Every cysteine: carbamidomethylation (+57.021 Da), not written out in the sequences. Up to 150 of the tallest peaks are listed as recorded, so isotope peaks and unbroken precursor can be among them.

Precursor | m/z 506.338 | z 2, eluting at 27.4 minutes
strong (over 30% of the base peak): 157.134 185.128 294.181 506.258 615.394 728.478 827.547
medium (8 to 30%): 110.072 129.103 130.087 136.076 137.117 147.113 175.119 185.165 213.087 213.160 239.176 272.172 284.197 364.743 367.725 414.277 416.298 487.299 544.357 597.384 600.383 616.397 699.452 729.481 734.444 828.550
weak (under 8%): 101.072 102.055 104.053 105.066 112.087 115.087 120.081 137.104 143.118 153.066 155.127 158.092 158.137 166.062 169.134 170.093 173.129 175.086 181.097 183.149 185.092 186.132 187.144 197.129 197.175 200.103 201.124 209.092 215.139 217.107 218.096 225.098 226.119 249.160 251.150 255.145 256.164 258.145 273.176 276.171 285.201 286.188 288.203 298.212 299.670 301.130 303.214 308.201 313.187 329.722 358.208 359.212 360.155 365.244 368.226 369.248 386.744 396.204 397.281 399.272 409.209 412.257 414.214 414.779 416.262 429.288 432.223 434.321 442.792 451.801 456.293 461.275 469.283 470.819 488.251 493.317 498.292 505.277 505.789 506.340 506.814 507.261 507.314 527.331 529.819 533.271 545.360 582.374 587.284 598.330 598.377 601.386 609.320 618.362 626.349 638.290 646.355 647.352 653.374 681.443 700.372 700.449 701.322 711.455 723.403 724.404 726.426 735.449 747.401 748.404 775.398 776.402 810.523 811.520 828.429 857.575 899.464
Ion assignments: 101.072 -> Imm-Q; 112.087 -> Imm-R-17; 129.103 -> y1-18; 130.087 -> y1-17; 147.113 -> y1; 157.134 -> a2; 158.137 -> a2 iso1; 185.128 -> b2; 185.165 -> internal LV-28; 186.132 -> b2 iso1; 200.103 -> internal AQ; 213.160 -> internal LV; 284.197 -> b3; 285.201 -> y2-18; 286.188 -> y2-17; 303.214 -> y2; 308.201 -> y5(2+); 313.187 -> internal LAQ; 364.743 -> y6(2+); 365.244 -> y6(2+) iso1; 397.281 -> b4; 399.272 -> y3-17; 412.257 -> internal VLAQ; 414.277 -> y7(2+); 414.779 -> y7(2+) iso1; 416.298 -> y3; 470.819 -> y8(2+); 506.340 -> precursor(2+); 527.331 -> y4-17; 544.357 -> y4; 545.360 -> y4 iso1; 615.394 -> y5; 616.397 -> y5 iso1; 711.455 -> y6-17; 728.478 -> y6; 729.481 -> y6 iso1; 810.523 -> y7-17; 811.520 -> y7-17 iso1; 827.547 -> y7; 828.550 -> y7 iso1
Rank 1: ALVLAQIRK
Posterior probability: 99%
Also possible: none in contention
Modifications: none
Formula: C46H86N14O11
Calculated monoisotopic mass: 1010.6600 Da
Cleavages seen: 8 of 8
Source protein: Elongator complex protein 1 (ELP1, O95163)
Residues: 723-731
Observed mass: 1010.661 Da
Order not shown by the fragments: none

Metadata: Material from Homo sapiens was analysed. Sample details: strain: HEK293; material: cells; extract: total proteome; method: SILAC labelling; fraction: 12. Proteins were proteolysed with trypsin. The fragmentation method was HCD.